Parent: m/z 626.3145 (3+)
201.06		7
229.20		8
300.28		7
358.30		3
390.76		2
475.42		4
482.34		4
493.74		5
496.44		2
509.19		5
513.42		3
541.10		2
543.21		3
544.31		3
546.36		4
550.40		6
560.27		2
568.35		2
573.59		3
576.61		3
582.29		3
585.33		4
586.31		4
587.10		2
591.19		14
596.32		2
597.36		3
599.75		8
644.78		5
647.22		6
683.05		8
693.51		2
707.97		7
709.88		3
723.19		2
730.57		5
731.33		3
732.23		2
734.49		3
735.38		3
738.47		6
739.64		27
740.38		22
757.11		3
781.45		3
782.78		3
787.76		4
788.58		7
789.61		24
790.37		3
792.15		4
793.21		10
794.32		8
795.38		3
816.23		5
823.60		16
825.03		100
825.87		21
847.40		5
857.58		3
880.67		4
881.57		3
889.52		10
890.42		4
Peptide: VEAVNM[Oxidation]AEGIIHDTETK[Label:2H(4)]
Certainty: near certain
Formula: C78H125[2H]4N21O30S | Error: +1.6 ppm | Intensity explained: 37% | Cleavages seen: 7 of 16
Fragment annotation: 825.03 = y15(2+); 789.61 = y14(2+); 889.52 = y16(2+); 683.05 = y12(2+); 229.20 = b2; 300.28 = b3; 482.34 = y4; 513.42 = b5; 734.49 = y6; 597.36 = y5

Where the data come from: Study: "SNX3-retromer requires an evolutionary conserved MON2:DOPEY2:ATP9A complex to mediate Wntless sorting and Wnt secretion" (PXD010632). The sample under study is from Homo sapiens. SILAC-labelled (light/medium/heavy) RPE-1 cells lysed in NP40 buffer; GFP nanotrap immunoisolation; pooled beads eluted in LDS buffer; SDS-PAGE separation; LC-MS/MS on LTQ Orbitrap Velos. Proteins were proteolysed with trypsin. Peptides were fragmented with CID and the spectra were recorded on LTQ Orbitrap Velos. Fragment masses are of low resolution, good to about 0.5 m/z.